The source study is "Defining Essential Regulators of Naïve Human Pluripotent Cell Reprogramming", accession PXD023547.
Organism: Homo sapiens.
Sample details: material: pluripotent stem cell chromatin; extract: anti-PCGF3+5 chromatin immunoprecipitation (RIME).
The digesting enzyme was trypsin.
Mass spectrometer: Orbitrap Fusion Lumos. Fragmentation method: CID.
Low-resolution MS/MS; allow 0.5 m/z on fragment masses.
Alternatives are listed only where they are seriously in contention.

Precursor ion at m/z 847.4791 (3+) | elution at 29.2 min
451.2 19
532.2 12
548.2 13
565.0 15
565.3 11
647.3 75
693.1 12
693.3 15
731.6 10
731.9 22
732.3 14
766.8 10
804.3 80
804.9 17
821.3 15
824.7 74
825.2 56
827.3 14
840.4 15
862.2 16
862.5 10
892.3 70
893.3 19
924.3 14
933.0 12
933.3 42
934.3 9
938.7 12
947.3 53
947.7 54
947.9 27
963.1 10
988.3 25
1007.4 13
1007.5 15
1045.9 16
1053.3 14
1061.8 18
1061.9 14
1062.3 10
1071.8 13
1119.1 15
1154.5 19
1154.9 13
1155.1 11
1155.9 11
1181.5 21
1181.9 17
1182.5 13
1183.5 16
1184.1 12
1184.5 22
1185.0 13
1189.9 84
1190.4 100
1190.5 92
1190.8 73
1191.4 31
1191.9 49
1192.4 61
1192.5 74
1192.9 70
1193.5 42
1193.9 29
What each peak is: {"y1": 451.2, "y2": 565.3, "y3": 693.3, "y4": 821.3, "y5": 892.3, "y6": 1007.5, "y9 2+": 804.3, "y12 2+": 947.7, "y14 2+": 1061.8, "b2": 532.2, "b3": 647.3, "b5": 862.2, "b6": 933.3, "b8 2+": 731.9, "b10 2+": 824.7, "b12 2+": 924.3, "b13 2+": 988.3, "y2-NH3": 548.2, "y5 isotope": 893.3, "b6 isotope": 934.3}
Peptide matches: {"(tmtpro)-LNDSQAPK(tmtpro)ADAQQNK(tmtpro)": 0.99}
Modified residues: a TMTpro tag on the N-terminus, a TMTpro tag on K8 and a TMTpro tag on K15 | Molecular formula: C90[13C]21H185N25[15N]6O35 | Monoisotopic mass: 2539.4176 Da | Matched intensity: 33% | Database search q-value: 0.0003 | Protein: Immunoglobulin G-binding protein A (spa, P38507) | Taxon: Staphylococcus aureus | Observed mass: 2539.415 Da | Order not fixed by the main ion series: S4-Q5, P7-K8